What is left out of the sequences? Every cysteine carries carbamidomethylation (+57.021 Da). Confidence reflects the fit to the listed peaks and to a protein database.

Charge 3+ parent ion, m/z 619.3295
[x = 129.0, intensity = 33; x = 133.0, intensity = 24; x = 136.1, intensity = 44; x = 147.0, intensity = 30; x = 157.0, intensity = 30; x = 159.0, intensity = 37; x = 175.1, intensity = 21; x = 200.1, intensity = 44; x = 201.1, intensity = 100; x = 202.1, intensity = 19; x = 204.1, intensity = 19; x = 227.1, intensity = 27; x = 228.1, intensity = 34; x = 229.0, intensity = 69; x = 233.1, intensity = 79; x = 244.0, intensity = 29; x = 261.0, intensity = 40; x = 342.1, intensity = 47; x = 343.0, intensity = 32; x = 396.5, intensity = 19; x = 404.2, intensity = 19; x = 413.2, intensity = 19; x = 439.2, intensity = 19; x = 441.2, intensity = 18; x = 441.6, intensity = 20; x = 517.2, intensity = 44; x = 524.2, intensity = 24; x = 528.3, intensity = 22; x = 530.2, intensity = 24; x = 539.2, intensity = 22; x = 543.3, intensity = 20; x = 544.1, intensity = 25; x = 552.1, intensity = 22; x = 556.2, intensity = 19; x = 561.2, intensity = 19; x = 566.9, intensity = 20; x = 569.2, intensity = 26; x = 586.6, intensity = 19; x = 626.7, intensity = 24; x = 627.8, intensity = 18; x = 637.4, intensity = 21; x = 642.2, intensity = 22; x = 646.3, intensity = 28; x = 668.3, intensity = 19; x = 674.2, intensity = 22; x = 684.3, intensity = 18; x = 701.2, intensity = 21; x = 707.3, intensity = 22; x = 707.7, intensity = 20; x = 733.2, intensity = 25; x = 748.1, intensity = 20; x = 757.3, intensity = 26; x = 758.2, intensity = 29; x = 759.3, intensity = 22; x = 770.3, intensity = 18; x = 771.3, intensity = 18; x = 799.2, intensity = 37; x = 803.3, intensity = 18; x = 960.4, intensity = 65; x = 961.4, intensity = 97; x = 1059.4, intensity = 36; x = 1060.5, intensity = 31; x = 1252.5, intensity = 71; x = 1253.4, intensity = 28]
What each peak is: 201.1 [a2], 229.0 [b2], 960.4 [y10], 1059.4 [y11], 129.0 [y1-H2O], 147.0 [y1], 757.3 [y15(2+)], 569.2 [b5], 530.2 [y11(2+)], 674.2 [y6], 552.1 [b5-NH3], 701.2 [y14(2+)], 543.3 [y16(3+) or y5-H2O], 561.2 [y5], 586.6 [y17(3+) or y12(2+)], 204.1 [y2], 684.3 [b6], 771.3 [y7-H2O]
Likeliest peptide: VENLIDLVGGGDINKDGK
Certainty: very high
PTMs: none
Precursor mass error: -1.1 ppm
Share of listed intensity explained: 30%
Bonds covered: 11 of 17
Protein match: Hemolysin-type calcium-binding region (Tery_1450, Q115T4)
Species: Trichodesmium erythraeum
Neutral mass: 1854.967 Da
Stretches of unproven order: V1-E2, G9-D12, N14-D16

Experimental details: The sample derives from Trichodesmium erythraeum IMS101. Conditions of this sample: strain: IMS101. Protein cleavage by trypsin. The mass spectrometer used for acquisition was Orbitrap Fusion. Fragment tolerance: 0.5 m/z.